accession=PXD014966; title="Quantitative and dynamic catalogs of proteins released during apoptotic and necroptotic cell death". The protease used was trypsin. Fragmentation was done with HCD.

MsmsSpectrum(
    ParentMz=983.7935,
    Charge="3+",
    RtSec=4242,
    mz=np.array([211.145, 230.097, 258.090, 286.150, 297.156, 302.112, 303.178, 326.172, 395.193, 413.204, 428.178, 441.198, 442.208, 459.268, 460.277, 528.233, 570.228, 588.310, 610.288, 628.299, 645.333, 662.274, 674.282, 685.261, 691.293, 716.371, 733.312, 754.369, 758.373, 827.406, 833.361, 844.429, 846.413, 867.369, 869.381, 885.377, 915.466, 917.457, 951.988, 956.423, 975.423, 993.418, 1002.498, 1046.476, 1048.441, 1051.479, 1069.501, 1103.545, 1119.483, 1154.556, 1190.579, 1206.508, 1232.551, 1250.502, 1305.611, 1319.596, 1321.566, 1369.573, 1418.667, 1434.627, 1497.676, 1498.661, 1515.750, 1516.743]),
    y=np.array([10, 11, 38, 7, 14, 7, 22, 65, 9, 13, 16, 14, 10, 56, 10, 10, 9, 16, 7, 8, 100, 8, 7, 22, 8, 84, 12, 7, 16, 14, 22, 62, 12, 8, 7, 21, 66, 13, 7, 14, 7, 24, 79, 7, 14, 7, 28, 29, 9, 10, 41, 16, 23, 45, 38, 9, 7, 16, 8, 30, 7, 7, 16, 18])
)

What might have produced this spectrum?
IAPC[+57.0215]PSQDSLYSDPLDSTSAQAGEGVQR
Est. probability: 99%

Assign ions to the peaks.
645.33 = y6, 716.37 = y7, 1002.50 = y10, 915.47 = y9, 326.17 = internal-DPL, 844.43 = y8, 459.27 = y4, 1190.58 = y12, 1305.61 = y13, 258.09 = internal-PC[+57.0215], 1434.63 = b13, 1103.55 = y11, 1069.50 = b10, 303.18 = y2, 685.26 = internal-PC[+57.0215]PSQD, 1516.74 = y15 M+1, 1515.75 = y15, 758.37 = y15^2+, 428.18 = internal-PSQD, 588.31 = y5, 827.41 = y8-NH3, 441.20 = internal-DPLD, 956.42 = b9, 413.20 = internal-SDPL, 230.10 = internal-PC[+57.0215]-CO, 442.21 = b4, 211.15 = internal-PL, 1319.60 = b12, 628.30 = internal-PSQDSL, 286.15 = y2-NH3, 869.38 = b8

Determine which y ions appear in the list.
y2, y4, y5, y6, y7, y8, y9, y10, y11, y12, y13 and y15.

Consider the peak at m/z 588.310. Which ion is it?
The signal at m/z 588.310 is annotated y5: the last 5 residues (EGVQR), charge 1+.

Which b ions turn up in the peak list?
b4, b8, b9, b10, b12 and b13.